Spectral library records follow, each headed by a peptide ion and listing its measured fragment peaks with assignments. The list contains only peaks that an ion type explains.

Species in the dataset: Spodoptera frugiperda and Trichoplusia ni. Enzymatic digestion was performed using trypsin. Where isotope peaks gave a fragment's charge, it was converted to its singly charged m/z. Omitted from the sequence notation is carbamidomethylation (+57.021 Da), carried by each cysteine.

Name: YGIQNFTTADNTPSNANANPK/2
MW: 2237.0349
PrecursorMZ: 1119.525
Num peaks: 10
221.093 15 b2
244.166 18 y2
358.214 13 y3
614.323 15 y6
912.456 100 y9
1013.500 18 y10
1127.546 18 y11
1242.581 25 y12
1414.662 42 y14
1515.706 24 y15
Confidence in the match: confident, 99%